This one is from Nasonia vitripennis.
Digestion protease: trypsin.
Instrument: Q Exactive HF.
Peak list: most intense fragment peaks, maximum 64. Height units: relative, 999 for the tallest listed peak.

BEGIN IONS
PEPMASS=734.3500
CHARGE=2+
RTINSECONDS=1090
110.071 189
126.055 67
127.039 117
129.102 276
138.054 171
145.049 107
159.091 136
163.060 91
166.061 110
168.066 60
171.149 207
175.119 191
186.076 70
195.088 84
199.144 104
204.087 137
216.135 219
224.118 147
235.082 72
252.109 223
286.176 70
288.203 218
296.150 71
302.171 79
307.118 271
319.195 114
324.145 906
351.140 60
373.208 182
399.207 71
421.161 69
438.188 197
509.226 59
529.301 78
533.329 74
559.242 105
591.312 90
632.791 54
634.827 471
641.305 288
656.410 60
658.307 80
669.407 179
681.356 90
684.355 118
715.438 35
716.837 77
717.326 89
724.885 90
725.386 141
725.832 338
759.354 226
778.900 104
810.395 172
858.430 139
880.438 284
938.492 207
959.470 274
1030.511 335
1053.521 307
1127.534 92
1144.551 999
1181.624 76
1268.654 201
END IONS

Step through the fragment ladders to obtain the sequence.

Taking the precursor at m/z 734.3500 with its charge of 2+, we get a neutral mass of 1466.685 Da.

y ions in order from the C-terminus, measured from water plus a proton (19.018):
y1 175.119: +156.101 = R
y3 399.207: +224.088 = a gap, perhaps H + S
y4 559.242: +160.035 = C(+57.02)
y5 658.307: +99.065 = V
y6 759.354: +101.047 = T
y7 858.430: +99.076 = V
y8 959.470: +101.040 = T
y9 1030.511: +71.041 = A
y10 1144.551: +114.040 = N
Mass difference, last y ion to MH+: 323.14 = a gap, perhaps H + W

b-ion series, N-terminus onward, starting at 1.007 (a proton):
b2 324.145: +323.138 = a gap, perhaps H + W
b3 438.188: +114.043 = N
b4 509.226: +71.038 = A
b? 810.395: +301.169 = a gap of unknown composition

What the steps support is <323.138>NATVTVC[Carbamidomethyl]<224.088>R; they leave the rest open.

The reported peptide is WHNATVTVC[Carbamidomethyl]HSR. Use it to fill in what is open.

323.138: WH, 323.138 by calculation
224.088: HS, 224.091 by calculation
The peptide's calculated mass is 1466.684 Da.

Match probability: 99%
Fragment matches:
175.119 → y1
399.207 → y3
559.242 → y4
658.307 → y5
759.354 → y6
858.430 → y7
959.470 → y8
1030.511 → y9
1144.551 → y10
641.305 → y11++
324.145 → b2
438.188 → b3
509.226 → b4
810.395 → b7
1127.534 → y10-NH3
632.791 → y11-NH3++
421.161 → b3-NH3
296.150 → a2
725.832 → precursor-NH3++
252.109 → HN internal
302.171 → TVT internal
373.208 → ATVT internal
110.071 → immonium H
159.091 → immonium W